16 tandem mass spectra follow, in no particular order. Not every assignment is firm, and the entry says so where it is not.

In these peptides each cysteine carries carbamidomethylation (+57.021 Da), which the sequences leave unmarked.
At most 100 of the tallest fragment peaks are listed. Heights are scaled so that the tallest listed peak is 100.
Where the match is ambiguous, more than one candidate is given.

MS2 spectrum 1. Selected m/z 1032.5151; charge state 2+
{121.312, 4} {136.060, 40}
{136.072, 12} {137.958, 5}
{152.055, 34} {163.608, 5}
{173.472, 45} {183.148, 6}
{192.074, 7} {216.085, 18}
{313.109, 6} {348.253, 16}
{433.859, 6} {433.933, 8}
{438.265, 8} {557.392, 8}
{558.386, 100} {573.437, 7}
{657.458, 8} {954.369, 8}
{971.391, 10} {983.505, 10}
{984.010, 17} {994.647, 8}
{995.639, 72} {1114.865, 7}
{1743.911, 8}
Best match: none found
Measured neutral mass: 2063.016 Da

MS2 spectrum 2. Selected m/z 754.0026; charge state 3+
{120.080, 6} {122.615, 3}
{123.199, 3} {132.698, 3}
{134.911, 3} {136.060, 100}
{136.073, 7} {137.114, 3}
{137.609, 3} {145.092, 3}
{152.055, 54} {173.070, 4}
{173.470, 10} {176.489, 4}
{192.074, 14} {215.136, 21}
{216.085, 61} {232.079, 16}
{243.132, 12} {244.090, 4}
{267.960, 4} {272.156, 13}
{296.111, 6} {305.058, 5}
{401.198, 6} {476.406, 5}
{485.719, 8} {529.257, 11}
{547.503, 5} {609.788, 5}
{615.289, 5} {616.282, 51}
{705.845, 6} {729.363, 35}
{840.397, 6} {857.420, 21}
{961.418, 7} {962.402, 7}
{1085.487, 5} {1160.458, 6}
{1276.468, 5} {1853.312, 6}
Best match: none found
Measured neutral mass: 2258.986 Da

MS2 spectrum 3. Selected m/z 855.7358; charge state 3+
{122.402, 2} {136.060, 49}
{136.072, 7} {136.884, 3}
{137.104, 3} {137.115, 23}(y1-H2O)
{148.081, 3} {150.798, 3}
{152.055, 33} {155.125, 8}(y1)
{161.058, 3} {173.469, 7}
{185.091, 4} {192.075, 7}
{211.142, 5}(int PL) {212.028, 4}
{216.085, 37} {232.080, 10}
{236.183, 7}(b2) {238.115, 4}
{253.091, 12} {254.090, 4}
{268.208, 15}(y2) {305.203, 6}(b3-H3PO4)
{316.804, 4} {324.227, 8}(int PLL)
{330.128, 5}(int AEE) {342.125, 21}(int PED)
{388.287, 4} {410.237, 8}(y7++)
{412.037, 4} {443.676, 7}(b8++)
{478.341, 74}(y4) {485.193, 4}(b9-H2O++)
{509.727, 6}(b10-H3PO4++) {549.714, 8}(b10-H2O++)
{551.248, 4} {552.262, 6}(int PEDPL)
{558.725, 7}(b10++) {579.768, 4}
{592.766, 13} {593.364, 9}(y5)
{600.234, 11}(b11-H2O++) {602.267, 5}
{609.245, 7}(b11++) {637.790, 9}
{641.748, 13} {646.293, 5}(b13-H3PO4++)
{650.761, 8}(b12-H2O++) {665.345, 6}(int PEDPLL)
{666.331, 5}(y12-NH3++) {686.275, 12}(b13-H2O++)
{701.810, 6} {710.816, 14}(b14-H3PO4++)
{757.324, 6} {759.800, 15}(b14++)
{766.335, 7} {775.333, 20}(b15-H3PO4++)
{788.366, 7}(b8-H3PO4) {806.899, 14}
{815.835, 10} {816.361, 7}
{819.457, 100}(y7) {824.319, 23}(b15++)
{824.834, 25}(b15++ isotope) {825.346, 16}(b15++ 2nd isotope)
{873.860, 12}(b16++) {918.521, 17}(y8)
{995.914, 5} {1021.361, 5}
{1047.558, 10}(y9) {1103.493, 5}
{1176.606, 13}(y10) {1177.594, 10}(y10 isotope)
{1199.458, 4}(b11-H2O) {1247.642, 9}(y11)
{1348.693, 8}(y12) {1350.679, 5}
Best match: K(+8.01)VS(+79.97)GDSSHTETTAEEVPEDPLLK(+8.01) - 0.40; or K(+8.01)VSGDS(+79.97)SHTETTAEEVPEDPLLK(+8.01) - 0.25; or K(+8.01)VSGDSS(+79.97)HTETTAEEVPEDPLLK(+8.01) - 0.25
The site of the modification is ambiguous.
Protein: BCL-6 corepressor (BCOR, Q6W2J9); Measured neutral mass: 2564.186 Da

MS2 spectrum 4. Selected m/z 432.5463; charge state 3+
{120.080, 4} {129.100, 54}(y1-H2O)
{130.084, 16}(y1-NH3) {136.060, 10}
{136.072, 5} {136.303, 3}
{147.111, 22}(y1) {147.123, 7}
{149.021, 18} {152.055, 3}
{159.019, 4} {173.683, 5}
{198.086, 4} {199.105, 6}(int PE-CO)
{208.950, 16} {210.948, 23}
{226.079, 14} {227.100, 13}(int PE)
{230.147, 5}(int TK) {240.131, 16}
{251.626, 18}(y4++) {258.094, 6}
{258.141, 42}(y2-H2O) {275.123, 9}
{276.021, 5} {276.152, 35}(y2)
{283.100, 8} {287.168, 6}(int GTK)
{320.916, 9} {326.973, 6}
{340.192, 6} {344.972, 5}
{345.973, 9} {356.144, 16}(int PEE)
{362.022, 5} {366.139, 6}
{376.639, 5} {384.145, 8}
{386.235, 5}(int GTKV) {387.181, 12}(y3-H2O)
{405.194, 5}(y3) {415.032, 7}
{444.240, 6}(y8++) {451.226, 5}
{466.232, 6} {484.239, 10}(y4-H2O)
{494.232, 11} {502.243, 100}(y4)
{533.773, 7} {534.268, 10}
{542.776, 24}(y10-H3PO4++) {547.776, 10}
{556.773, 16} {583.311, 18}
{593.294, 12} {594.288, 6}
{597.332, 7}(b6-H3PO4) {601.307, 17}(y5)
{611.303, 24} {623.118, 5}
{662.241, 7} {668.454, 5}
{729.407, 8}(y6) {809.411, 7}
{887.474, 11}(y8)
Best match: IS(+79.97)QGTKVPEEK - 0.99
Molecular formula: C52H91N14O22P; Explained intensity: 54%; Protein: Protein kinase C beta type (PRKCB, P05771); Measured neutral mass: 1294.617 Da

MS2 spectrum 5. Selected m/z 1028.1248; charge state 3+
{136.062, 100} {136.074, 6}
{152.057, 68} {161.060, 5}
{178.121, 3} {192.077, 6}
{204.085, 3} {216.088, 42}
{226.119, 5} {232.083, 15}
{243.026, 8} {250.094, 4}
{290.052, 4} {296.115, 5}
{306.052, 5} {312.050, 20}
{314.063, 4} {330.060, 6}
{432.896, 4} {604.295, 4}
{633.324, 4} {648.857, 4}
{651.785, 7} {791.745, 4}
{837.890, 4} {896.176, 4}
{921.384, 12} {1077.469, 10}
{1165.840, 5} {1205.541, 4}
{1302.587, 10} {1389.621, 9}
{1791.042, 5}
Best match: none found
Measured neutral mass: 3081.353 Da

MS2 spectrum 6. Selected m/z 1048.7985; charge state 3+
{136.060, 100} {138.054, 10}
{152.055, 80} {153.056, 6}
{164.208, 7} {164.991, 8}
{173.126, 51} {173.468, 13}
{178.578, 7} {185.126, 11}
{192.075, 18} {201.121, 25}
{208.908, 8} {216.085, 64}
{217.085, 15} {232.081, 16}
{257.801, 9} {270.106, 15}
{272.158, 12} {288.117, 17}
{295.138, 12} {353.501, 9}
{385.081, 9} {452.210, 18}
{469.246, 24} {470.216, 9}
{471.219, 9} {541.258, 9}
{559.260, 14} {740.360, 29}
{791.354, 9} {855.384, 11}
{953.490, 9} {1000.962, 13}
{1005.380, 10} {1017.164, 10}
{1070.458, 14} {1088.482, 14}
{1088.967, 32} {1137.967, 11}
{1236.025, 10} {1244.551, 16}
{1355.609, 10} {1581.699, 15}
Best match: unassigned
Measured neutral mass: 3143.374 Da

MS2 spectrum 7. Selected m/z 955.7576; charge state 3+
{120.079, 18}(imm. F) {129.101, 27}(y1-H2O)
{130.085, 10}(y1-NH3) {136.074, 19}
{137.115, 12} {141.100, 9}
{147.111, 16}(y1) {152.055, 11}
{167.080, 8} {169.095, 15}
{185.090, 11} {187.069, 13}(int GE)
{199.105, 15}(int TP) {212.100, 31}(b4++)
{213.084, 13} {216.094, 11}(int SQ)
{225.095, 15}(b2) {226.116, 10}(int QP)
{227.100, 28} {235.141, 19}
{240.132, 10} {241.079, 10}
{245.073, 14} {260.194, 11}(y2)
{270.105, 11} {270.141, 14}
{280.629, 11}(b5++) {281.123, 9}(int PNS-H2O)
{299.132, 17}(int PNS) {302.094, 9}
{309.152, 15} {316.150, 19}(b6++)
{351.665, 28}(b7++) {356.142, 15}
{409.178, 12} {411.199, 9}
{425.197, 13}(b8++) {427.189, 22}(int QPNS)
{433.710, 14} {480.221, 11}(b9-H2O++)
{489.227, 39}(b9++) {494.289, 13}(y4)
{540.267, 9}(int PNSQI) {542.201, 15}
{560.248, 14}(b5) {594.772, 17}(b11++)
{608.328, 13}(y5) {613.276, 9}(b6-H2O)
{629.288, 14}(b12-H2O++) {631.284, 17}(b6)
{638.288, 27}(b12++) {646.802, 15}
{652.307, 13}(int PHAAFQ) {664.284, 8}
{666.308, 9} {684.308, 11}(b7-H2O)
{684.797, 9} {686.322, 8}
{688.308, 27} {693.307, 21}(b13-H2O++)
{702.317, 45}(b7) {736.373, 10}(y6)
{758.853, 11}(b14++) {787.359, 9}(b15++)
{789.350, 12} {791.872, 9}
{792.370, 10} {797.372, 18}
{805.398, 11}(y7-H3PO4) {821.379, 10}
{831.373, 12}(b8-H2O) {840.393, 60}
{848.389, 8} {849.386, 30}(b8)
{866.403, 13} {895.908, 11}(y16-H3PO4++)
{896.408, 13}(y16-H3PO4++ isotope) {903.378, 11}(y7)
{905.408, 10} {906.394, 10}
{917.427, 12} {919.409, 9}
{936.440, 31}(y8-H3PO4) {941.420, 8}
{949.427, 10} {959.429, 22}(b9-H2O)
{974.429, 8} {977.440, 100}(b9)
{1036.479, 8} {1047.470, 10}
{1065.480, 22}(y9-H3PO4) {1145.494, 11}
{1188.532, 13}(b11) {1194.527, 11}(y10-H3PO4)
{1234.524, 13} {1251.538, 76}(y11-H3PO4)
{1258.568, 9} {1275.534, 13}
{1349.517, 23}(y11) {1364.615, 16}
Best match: HSTPHAAFQPNSQIGEEMS(+79.97)QNSFIK - 0.99
Molecular formula: C120H182N35O43PS; Explained intensity: 60%; Protein: Apoptotic chromatin condensation inducer in the nucleus (ACIN1, Q9UKV3); Measured neutral mass: 2864.251 Da

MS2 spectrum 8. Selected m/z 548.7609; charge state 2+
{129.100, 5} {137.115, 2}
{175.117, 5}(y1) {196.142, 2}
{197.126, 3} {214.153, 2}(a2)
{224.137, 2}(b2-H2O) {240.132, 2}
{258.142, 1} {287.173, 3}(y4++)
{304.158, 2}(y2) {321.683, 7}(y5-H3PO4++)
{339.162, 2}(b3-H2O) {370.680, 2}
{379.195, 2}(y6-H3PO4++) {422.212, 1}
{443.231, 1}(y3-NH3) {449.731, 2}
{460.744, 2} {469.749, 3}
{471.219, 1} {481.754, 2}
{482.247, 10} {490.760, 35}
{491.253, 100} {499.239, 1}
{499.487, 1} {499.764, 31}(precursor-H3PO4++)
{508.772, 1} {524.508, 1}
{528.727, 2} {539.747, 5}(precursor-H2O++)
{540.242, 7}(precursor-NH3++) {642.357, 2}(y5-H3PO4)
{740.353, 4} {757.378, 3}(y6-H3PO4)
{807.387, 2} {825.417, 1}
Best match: QLDS(+79.97)LRER - 0.99
Molecular formula: C41H74N15O18P; Explained intensity: 28%; Protein: N(6)-adenosine-methyltransferase catalytic subunit METTL3 (METTL3, Q86U44); Measured neutral mass: 1095.507 Da

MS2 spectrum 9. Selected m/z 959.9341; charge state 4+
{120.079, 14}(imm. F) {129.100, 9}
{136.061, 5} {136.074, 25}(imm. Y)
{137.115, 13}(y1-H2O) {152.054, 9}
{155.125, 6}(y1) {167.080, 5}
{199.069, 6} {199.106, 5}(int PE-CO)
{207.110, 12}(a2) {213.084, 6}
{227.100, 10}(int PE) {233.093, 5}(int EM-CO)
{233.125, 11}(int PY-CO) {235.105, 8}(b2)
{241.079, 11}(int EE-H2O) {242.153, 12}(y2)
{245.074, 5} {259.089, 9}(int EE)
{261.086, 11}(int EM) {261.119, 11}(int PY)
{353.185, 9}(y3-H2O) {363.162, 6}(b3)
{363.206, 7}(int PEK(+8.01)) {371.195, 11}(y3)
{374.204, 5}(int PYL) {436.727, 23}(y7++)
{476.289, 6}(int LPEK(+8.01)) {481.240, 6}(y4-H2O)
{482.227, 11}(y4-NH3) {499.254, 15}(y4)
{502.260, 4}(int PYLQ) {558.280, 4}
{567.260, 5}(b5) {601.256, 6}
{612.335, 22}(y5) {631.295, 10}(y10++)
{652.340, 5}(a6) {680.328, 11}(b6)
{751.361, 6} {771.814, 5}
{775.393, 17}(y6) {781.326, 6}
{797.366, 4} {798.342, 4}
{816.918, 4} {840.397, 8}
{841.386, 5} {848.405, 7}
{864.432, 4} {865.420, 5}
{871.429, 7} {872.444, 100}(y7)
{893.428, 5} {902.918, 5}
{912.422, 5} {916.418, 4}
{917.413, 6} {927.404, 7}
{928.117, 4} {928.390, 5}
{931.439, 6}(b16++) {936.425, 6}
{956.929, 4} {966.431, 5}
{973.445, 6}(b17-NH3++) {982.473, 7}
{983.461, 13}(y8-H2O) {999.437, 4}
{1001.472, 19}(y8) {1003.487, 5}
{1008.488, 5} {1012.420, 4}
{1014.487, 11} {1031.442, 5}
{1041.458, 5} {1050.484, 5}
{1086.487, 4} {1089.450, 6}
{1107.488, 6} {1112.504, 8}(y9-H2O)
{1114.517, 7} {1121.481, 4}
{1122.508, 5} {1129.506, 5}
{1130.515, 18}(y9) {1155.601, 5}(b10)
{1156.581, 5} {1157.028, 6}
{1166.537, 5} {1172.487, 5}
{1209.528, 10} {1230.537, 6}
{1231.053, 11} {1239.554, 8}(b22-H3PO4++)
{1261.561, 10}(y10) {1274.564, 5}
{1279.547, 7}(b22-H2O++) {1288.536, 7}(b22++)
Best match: YAQGFLPEK(+8.01)LPQQDHTTTTDS(+79.97)EMEEPYLQESK(+8.01) - 0.30; or YAQGFLPEK(+8.01)LPQQDHTTT(+79.97)TDSEMEEPYLQESK(+8.01) - 0.20; or YAQGFLPEK(+8.01)LPQQDHTTTT(+79.97)DSEMEEPYLQESK(+8.01) - 0.20; or YAQGFLPEK(+8.01)LPQQDHTT(+79.97)TTDSEMEEPYLQESK(+8.01) - 0.20
The site of the modification is ambiguous.
Protein: Polyhomeotic-like protein 2 (PHC2, Q8IXK0); Measured neutral mass: 3835.707 Da

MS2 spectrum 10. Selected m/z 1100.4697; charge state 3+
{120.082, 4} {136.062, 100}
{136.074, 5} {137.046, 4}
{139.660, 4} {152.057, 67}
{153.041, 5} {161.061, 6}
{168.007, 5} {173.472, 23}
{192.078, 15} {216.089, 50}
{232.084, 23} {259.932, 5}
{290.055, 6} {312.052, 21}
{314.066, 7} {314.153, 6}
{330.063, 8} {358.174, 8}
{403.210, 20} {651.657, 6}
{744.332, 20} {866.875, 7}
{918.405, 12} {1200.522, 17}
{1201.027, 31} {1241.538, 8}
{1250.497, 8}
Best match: not identified
Measured neutral mass: 3298.387 Da

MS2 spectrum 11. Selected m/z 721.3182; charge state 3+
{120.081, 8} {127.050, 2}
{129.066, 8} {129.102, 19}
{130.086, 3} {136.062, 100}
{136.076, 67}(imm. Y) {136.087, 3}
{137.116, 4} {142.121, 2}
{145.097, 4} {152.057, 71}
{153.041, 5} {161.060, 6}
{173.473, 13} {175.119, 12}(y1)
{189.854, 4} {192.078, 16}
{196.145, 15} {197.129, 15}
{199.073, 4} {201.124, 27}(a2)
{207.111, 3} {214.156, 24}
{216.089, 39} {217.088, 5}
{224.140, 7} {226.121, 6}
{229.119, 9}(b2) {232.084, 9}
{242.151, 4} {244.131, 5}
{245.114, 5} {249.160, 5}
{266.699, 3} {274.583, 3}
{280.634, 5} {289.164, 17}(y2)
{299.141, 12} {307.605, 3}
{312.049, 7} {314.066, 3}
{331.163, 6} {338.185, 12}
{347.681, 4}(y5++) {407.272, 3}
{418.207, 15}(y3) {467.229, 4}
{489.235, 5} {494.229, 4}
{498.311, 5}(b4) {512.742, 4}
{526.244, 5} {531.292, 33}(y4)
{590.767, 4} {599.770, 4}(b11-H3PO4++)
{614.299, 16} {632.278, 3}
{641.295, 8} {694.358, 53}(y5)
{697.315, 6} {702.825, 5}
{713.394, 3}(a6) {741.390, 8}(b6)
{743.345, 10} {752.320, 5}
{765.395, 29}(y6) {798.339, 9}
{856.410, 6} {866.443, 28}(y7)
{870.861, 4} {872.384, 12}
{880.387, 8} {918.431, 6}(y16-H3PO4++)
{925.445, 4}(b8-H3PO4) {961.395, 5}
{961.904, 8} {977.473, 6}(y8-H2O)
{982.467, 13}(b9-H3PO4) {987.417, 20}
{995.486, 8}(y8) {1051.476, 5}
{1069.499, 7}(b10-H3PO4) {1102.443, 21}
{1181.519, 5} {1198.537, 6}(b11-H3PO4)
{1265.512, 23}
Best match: DILRNEDS(+79.97)GSETAYLENR - 0.90; or DILRNEDSGS(+79.97)ETAYLENR - 0.10
The site of the modification is ambiguous.
Molecular formula: C85H137N26O38P; Explained intensity: 35%; Protein: Coiled-coil domain-containing protein 14 (CCDC14, Q49A88); Measured neutral mass: 2160.933 Da

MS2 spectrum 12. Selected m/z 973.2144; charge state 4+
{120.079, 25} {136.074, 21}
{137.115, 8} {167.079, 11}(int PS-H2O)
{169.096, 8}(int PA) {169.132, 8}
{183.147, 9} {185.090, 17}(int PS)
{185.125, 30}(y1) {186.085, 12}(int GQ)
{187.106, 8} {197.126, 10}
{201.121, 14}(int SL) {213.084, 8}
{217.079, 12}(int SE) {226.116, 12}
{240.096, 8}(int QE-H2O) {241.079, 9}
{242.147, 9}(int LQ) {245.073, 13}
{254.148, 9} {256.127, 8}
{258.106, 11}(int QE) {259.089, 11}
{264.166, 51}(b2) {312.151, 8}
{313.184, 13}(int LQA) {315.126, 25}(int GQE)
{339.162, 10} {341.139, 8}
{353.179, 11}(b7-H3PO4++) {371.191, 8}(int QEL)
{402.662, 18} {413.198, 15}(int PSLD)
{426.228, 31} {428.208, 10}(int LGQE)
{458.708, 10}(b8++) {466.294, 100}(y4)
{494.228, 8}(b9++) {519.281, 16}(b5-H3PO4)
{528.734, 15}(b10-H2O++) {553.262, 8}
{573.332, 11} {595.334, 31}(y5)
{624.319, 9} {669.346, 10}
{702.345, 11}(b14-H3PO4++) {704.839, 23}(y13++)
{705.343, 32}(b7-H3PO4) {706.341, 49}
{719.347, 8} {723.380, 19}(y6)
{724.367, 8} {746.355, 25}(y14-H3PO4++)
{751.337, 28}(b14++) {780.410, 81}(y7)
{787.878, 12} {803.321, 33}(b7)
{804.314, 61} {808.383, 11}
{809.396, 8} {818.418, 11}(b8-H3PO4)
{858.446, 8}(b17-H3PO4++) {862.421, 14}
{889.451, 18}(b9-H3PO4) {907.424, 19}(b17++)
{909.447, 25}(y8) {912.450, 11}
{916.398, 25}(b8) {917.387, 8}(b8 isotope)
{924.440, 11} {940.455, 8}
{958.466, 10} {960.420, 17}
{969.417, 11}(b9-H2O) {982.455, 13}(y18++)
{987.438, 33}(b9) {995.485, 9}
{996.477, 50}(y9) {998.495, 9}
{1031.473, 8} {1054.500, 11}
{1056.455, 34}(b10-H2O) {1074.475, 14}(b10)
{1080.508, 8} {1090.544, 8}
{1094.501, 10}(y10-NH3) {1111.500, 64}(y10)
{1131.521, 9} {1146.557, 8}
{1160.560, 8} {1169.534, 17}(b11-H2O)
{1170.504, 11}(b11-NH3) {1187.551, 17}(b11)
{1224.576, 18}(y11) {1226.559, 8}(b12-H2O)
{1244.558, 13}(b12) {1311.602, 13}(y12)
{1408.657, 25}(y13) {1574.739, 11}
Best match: R(+10.01)PSS(+79.97)VGELASLGQELQAITTATT(+79.97)PSLDSEGQEPALR(+10.01) - 0.40; or R(+10.01)PS(+79.97)SVGELASLGQELQAITTATT(+79.97)PSLDSEGQEPALR(+10.01) - 0.35; or R(+10.01)PSS(+79.97)VGELASLGQELQAITT(+79.97)ATTPSLDSEGQEPALR(+10.01) - 0.05; or R(+10.01)PS(+79.97)SVGELASLGQELQAITT(+79.97)ATTPSLDSEGQEPALR(+10.01) - 0.05
The site of the modification is ambiguous.
Protein: WD repeat-containing protein 62 (WDR62, O43379); Measured neutral mass: 3888.828 Da

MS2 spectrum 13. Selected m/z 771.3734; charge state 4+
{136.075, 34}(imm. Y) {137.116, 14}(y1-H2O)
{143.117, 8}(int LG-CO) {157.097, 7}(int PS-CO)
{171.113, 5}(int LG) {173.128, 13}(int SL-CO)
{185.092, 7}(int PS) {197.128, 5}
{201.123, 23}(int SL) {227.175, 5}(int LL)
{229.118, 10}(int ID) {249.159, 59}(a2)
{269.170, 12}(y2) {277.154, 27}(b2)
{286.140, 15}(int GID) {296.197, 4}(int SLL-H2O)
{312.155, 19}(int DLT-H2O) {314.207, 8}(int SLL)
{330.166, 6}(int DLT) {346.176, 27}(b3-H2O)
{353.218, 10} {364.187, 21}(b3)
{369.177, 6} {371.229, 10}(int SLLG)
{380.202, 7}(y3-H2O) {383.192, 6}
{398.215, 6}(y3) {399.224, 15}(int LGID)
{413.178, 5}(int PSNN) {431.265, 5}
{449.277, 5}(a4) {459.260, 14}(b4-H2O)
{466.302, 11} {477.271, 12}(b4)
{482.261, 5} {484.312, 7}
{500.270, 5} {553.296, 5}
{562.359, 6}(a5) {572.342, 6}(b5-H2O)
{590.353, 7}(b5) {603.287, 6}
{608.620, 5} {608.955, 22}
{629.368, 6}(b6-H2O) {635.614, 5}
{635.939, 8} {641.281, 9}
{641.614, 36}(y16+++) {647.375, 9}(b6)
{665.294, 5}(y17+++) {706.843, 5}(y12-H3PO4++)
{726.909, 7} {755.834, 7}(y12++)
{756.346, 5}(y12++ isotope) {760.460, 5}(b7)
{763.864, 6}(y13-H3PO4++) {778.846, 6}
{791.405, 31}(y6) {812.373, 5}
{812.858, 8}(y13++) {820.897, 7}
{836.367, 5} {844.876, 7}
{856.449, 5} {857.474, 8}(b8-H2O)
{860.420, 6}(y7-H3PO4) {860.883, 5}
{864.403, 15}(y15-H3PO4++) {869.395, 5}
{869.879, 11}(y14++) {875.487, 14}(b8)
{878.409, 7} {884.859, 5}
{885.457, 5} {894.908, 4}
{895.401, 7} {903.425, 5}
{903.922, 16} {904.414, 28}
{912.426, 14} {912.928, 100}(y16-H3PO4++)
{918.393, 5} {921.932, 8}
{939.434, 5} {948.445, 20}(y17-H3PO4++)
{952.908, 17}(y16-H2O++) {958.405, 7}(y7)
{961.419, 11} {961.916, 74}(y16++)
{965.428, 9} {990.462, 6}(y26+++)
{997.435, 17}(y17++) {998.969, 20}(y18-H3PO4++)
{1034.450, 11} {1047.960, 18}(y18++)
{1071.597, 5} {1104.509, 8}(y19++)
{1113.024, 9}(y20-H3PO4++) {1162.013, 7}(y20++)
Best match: LYSLLGIDLTAPSNNSSPR(+10.01)DS(+79.97)PCK(+8.01)ENK(+8.01) - 0.70; or LYSLLGIDLTAPSNNSS(+79.97)PR(+10.01)DSPCK(+8.01)ENK(+8.01) - 0.15; or LYSLLGIDLTAPSNNS(+79.97)SPR(+10.01)DSPCK(+8.01)ENK(+8.01) - 0.15
The site of the modification is ambiguous.
Protein: Protein strawberry notch homolog 1 (SBNO1, A3KN83); Measured neutral mass: 3081.464 Da

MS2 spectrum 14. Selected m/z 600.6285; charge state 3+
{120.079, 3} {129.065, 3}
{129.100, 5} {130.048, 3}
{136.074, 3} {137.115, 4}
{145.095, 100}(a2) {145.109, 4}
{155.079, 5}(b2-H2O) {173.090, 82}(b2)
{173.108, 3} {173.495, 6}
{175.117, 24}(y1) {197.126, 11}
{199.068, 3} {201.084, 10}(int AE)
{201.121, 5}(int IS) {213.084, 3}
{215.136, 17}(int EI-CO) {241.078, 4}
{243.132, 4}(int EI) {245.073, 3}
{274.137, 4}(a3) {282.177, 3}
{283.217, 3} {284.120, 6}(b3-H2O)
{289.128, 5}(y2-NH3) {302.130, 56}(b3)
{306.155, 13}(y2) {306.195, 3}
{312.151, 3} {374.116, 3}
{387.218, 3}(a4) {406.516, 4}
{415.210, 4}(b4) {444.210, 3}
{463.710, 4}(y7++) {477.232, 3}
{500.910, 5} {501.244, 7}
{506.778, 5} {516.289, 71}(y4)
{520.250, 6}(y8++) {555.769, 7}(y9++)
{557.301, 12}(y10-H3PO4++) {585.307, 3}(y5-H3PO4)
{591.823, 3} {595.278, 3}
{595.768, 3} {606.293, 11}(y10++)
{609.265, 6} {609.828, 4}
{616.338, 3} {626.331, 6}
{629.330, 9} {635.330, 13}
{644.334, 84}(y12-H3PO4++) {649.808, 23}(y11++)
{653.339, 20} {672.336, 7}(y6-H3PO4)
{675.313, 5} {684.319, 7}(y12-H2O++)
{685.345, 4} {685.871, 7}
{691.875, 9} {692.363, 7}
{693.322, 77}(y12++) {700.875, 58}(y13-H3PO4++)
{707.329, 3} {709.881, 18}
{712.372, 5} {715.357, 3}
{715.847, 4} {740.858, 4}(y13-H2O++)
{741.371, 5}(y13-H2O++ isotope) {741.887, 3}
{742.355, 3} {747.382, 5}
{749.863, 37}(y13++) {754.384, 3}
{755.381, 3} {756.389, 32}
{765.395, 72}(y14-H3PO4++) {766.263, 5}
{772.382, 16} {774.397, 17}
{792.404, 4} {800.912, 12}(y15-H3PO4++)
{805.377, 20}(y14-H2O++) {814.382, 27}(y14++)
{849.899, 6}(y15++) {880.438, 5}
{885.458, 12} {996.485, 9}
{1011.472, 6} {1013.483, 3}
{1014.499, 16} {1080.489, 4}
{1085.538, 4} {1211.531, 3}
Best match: TAEISSTALRSS(+79.97)PIMR - 0.90; or TAEISSTALRS(+79.97)SPIMR - 0.10
The site of the modification is ambiguous.
Molecular formula: C71H127N22O28PS; Explained intensity: 70%; Protein: Inositol hexakisphosphate and diphosphoinositol-pentakisphosphate kinase 2 (PPIP5K2, O43314); Measured neutral mass: 1798.864 Da

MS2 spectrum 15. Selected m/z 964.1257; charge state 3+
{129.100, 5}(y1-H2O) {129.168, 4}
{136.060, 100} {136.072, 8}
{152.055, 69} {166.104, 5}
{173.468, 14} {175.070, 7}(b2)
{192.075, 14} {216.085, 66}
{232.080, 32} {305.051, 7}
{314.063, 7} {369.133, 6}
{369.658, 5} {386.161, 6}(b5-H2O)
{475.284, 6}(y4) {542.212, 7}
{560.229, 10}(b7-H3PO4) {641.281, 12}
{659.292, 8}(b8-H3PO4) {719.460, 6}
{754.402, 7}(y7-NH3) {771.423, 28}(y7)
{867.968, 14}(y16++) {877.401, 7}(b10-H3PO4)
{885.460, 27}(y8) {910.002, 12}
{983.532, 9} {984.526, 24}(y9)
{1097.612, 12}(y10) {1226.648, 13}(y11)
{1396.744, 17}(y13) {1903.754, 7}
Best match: SSGTASS(+79.97)VAFT(+79.97)PLQGLEIVNPQAAEKK - 0.30; or SSGTAS(+79.97)SVAFT(+79.97)PLQGLEIVNPQAAEKK - 0.25; or SSGT(+79.97)ASSVAFT(+79.97)PLQGLEIVNPQAAEKK - 0.10; or S(+79.97)SGTASSVAFT(+79.97)PLQGLEIVNPQAAEKK - 0.05
The site of the modification is ambiguous.
Measured neutral mass: 2889.355 Da

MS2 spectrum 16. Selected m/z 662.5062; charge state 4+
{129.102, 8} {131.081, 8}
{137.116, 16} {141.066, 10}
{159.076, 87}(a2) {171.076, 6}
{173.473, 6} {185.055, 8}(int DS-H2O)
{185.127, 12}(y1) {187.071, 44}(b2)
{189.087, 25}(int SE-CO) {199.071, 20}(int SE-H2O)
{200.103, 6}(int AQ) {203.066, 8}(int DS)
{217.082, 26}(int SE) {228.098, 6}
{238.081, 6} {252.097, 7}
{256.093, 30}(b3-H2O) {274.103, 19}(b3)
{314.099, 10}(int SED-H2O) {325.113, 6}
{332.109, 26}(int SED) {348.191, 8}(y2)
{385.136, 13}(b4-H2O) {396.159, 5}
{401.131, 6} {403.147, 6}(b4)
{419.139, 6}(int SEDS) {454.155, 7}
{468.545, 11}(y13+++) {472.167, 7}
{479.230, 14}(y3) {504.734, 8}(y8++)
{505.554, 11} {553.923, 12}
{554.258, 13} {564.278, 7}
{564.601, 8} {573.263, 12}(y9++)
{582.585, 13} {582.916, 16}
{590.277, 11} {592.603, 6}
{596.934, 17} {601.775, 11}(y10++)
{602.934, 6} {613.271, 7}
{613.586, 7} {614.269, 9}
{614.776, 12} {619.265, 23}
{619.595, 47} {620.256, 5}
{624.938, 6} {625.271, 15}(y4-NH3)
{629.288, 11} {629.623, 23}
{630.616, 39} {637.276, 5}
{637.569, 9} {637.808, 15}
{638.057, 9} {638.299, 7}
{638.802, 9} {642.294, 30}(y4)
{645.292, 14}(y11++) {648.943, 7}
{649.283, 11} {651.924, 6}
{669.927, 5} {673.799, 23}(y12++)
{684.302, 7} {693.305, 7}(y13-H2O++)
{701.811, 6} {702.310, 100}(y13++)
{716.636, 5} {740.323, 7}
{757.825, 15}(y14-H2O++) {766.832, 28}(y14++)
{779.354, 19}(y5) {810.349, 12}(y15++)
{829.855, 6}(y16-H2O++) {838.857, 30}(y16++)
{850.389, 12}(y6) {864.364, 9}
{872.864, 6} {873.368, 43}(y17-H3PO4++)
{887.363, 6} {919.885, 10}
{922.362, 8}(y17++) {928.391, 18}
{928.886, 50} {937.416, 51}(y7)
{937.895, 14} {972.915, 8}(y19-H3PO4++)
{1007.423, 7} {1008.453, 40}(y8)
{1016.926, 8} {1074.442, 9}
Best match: DASEDSAQS(+79.97)GSEGGSGHASAHYMYR(+10.01) - 0.85; or DASEDSAQSGS(+79.97)EGGSGHASAHYMYR(+10.01) - 0.10
The site of the modification is ambiguous.
Molecular formula: C96[13C]6H150N29[15N]4O46PS; Explained intensity: 57%; Protein: Hypermethylated in cancer 2 protein (HIC2, Q96JB3); Measured neutral mass: 2645.996 Da

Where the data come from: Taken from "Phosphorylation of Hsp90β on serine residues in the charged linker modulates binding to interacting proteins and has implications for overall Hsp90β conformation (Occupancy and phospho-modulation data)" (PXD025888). The sample derives from Homo sapiens. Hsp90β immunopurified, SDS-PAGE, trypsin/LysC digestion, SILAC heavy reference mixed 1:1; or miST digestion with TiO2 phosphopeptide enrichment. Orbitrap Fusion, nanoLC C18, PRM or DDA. The mass spectrometer used for acquisition was Orbitrap Fusion.